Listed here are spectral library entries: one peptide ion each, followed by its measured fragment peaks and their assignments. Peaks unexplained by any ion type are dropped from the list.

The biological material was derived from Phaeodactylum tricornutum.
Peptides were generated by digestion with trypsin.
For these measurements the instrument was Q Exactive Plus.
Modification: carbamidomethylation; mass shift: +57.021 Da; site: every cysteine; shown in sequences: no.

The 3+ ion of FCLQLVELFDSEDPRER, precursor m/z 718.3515
175.119 30 y1
185.165 11 int LV-CO
201.124 11 int VE-CO
213.159 6 int LV
214.155 5 int LQ-CO
215.139 8 int EL-CO
229.118 11 int VE
233.165 10 int LF-CO
242.150 25 int LQ
243.134 6 int EL
246.127 10 int CL-CO
261.158 6 int LF
274.121 3 int CL
279.161 34 y4^2
280.110 10 a2
308.106 47 b2
324.192 3 int LVE-H2O
341.218 5 int QLV
342.204 11 int LVE
355.234 8 int LQL
383.202 10 int PRE
402.180 7 int CLQ
421.187 9 b3
444.711 16 y7^2
539.302 7 y4-H2O
540.288 17 y4-NH3
549.245 3 b4
557.315 100 y4
575.758 3 y9^2
632.303 13 y10^2
662.329 3 b5
672.341 3 y5
696.826 8 y11^2
697.323 8 y11^2 13C
746.357 25 y12^2
802.897 23 y13^2
858.416 13 y14-NH3^2
866.928 14 y14^2
867.430 17 y14^2 13C
888.413 11 y7
923.469 24 y15^2
986.422 5 y8-NH3
1003.480 8 y16^2
P(correct): 99%

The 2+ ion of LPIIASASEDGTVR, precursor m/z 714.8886
102.055 4 Imm-E
141.065 3 int AS-H2O
157.132 2 int IA-CO
158.091 4 y1-NH3
159.075 11 int AS
173.127 3 int TV-CO
175.118 18 y1
183.148 66 a2
185.127 4 int IA
199.179 8 int II-CO
201.122 5 int TV
211.143 100 b2
227.174 6 int II
272.161 3 int IAS
296.231 3 a3
298.210 2 int IIA
306.216 4 b3-H2O
324.226 57 b3
395.263 15 int PIIA
409.315 11 a4
432.254 37 y4
437.310 12 b4
480.354 3 a5
508.345 4 b5
547.280 7 y5
649.343 3 y13-H2O^2
658.343 5 y13^2
676.324 5 y6
763.352 18 y7
834.390 17 y8
921.421 51 y9
974.445 5 y10-H2O
992.458 76 y10
1087.530 3 y11-H2O
1105.542 52 y11
1218.626 20 y12
1315.675 3 y13
P(correct): 99%

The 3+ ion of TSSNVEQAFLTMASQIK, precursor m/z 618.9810
129.102 26 y1-H2O
130.086 19 y1-NH3
147.112 31 y1
159.076 5 int AS
161.091 22 a2
171.075 5 b2-H2O
186.123 4 int NV-CO
187.143 5 int LT-CO
189.086 17 b2
197.128 5 int LT-H2O
200.103 6 int QA
201.122 10 int VE-CO
202.081 21 int SN
205.099 18 int TM-CO
214.118 5 int NV
215.138 11 int LT
216.096 17 int SQ
229.117 5 int VE
233.095 10 int TM
233.164 11 int FL-CO
258.107 11 b3-H2O
260.196 20 y2
261.158 5 int FL
269.123 7 int ASQ-H2O
283.139 6 int SNV-H2O
287.133 16 int ASQ
301.151 5 int SNV
304.130 7 int TMA
311.134 15 int EQA-H2O
329.147 6 int EQA
357.178 4 int VEQ
362.204 5 int FLT
371.228 13 y3-NH3
372.152 4 b4-H2O
388.253 4 y3
390.160 12 b4
461.235 5 a5
471.218 5 b5-H2O
472.206 6 b5-NH3
475.284 37 y4
489.225 26 b5
546.323 73 y5
600.255 3 b6-H2O
677.360 54 y6
746.323 6 b7
761.380 4 y7-NH3
778.409 100 y7
799.349 17 b8-H2O
817.364 35 b8
873.489 5 y8-H2O
891.493 38 y8
964.434 16 b9
1020.552 12 y9-H2O
1038.566 16 y9
1109.593 4 y10
P(correct): 99%

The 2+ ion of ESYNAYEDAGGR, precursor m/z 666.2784
102.055 19 a1
136.075 100 Imm-Y
158.092 16 y1-NH3
175.119 42 y1
186.087 13 int AGG
189.086 6 a2
199.071 17 b2-H2O
217.081 6 b2
244.092 5 int DAG
289.160 7 y3
349.151 6 int YNA
360.196 29 y4
362.133 4 b3-H2O
475.224 19 y5
547.212 15 b5-H2O
604.260 28 y6
767.327 54 y7
838.370 24 y8
935.386 4 y9-NH3
952.399 16 y9
1115.452 5 y10
P(correct): 99%

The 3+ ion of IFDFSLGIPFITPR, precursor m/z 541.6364
120.081 54 Imm-F
158.092 5 y1-NH3
175.118 5 y1
201.122 7 int SL
217.133 61 int PF-CO
233.164 10 a2
235.106 8 int FS
245.128 44 int PF
255.144 25 y2-NH3
258.144 6 int SLG
261.159 6 b2
263.101 18 int FD
272.171 10 y2
365.714 40 y6^2
373.218 23 y3
376.186 9 b3
459.260 5 int PFIT
486.302 69 y4
592.272 5 b5-H2O
633.370 83 y5
730.423 100 y6
P(correct): 99%